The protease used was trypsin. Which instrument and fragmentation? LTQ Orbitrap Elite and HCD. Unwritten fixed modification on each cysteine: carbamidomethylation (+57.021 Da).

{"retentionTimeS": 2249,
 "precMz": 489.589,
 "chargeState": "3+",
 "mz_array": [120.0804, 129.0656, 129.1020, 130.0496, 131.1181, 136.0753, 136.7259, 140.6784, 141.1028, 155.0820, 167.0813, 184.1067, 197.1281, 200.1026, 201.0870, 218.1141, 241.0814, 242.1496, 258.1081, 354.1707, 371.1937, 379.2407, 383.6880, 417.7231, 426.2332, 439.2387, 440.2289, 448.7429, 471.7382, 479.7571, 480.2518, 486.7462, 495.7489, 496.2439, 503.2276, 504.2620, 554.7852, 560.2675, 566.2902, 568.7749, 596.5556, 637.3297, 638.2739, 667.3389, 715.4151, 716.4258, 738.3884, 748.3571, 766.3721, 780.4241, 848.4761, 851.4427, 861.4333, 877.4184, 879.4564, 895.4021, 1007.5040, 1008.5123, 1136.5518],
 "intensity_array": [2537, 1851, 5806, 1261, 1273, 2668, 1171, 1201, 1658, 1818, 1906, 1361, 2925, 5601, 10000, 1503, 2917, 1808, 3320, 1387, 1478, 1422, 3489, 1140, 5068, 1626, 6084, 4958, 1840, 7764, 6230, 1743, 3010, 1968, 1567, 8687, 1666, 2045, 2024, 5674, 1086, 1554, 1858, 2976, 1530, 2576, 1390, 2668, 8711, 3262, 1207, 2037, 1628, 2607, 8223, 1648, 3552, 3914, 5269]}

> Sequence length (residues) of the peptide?
Its length is 12 residues.

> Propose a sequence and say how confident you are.
  KLHEEEIQELQA, very strong, 99%

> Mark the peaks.
y2-H2O 200.10 | y2-NH3 201.09 | y2 218.11 | internal IQ 242.15 | internal QE 258.11 | b3 379.24 | b6 2+ 383.69 | b7 2+ 440.23 | b8-NH3 2+ 495.75 | b8 2+ 504.26 | b9-NH3 2+ 560.27 | b9 2+ 568.77 | b5 637.33 | b6-H2O 748.36 | b6 766.37 | b7-H2O 861.43 | b7 879.46 | b8 1007.50 | b8 isotope 1008.51 | b9 1136.55

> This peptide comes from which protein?
Vimentin (VIM, P08670), residues 236 to 247.

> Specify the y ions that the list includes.
y2.

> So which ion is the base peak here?
The ion observed at m/z 201.0870 is y2-NH3. It represents the last 2 residues (QA), charge 1+ after loss of ammonia.